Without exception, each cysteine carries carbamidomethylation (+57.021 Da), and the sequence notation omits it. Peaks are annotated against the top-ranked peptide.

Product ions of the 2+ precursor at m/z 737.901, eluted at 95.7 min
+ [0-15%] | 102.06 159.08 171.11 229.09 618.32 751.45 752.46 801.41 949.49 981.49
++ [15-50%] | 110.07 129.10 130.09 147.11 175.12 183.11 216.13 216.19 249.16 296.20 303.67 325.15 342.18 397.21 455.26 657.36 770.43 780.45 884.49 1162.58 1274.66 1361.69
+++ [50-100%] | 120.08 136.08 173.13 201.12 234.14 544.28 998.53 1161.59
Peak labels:
* 120.08 = imm(F)
* 129.10 = y1-H2O
* 130.09 = y1-NH3
* 136.08 = imm(Y)
* 147.11 = y1
* 173.13 = a2
* 183.11 = b2-H2O
* 201.12 = b2
* 216.13 = y2-H2O
* 229.09 = internal NN
* 234.14 = y2
* 296.20 = b3-H2O
* 342.18 = internal NNL
* 397.21 = y3
* 455.26 = internal NNLL
* 544.28 = y4
* 657.36 = y5
* 801.41 = b7-NH3
* 884.49 = y7
* 981.49 = y8-NH3
* 998.53 = y8
* 1161.59 = y9
Possible identities:
* ISLYNNLLFYSK	0.99
Mods: none; Molecular formula: C71H107N15O19; Monoisotopic mass: 1473.7868 Da; Intensity explained: 73%; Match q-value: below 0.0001; Protein match: ABC transporter ATP-binding protein (IGS65_006010, A0AAX1K0F5); Location: 93-104; Organism: Streptococcus mutans; Precursor neutral mass: 1473.787 Da; Order not shown by the fragments: I1-S2, N6-L7

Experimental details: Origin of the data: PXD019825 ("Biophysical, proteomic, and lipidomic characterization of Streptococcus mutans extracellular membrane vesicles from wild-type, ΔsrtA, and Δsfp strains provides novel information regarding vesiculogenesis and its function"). Species: Streptococcus mutans serotype C. Experimental condition: material: cytoplasmic membrane; medium: Terleckyj defined medium; genotype: wild type. Protein digestion was performed with trypsin. What were the spectra measured on? Q Exactive HF.